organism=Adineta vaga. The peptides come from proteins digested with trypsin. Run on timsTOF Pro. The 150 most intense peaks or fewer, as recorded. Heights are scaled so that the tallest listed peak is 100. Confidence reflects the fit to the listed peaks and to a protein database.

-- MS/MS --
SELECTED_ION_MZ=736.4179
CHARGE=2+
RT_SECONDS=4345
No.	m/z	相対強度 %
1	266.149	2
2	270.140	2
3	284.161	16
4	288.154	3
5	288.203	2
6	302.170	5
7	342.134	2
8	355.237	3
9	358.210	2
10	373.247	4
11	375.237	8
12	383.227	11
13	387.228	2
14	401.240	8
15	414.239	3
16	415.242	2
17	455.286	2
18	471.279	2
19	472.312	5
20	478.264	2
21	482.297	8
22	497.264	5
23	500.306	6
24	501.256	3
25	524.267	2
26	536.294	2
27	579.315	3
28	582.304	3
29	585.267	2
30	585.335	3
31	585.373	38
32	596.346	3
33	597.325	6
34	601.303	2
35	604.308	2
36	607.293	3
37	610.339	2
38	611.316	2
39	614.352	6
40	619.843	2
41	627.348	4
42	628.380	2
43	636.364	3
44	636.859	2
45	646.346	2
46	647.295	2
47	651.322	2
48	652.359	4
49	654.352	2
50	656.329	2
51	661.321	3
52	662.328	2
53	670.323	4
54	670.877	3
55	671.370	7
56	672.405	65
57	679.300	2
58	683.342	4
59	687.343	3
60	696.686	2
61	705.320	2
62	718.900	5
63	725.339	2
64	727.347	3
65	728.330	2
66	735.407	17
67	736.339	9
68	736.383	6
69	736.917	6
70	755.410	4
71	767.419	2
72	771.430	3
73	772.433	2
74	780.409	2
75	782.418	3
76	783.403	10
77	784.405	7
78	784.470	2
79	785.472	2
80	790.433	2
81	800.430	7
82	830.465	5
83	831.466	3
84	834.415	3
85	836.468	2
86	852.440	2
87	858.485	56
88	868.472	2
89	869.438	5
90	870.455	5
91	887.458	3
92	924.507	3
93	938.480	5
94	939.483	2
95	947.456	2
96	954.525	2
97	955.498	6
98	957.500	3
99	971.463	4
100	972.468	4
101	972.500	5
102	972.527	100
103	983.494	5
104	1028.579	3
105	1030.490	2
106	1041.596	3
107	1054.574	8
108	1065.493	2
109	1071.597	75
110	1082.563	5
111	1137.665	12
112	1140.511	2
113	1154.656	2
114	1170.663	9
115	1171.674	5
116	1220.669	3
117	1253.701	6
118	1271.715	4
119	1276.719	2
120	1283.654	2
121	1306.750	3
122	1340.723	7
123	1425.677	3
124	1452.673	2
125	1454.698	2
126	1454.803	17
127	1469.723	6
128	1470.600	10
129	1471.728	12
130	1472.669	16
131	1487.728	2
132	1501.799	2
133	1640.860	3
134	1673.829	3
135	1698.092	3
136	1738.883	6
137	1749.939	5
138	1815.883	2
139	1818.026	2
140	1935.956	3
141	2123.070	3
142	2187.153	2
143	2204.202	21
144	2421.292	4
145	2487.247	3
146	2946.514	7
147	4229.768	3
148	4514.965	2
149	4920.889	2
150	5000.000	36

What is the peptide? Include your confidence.
LSTVVNWSPISIR (confident, 99%)

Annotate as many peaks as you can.
284.161 → b3-H2O
288.154 → internal STV
288.203 → y2
302.170 → b3
358.210 → y3-NH3
373.247 → a4
375.237 → y3
383.227 → b4-H2O
401.240 → b4
472.312 → a5
482.297 → b5-H2O
500.306 → b5
585.373 → y5
596.346 → b6-H2O
597.325 → b6-NH3
614.352 → b6
627.348 → y11-H2O++
636.364 → y11++
670.877 → y12-H2O++
671.370 → y12-NH3++
672.405 → y6
772.433 → a7
782.418 → b7-H2O
783.403 → b7-NH3
784.405 → b7-NH3 iso1
800.430 → b7
858.485 → y7
887.458 → b8
954.525 → y8-H2O
955.498 → y8-NH3
972.527 → y8
1054.574 → y9-NH3
1071.597 → y9
1170.663 → y10
1171.674 → y10 iso1
1253.701 → y11-H2O
1271.715 → y11
1340.723 → y12-H2O

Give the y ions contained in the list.
y2, y3, y5, y6, y7, y8, y9, y10 and y11.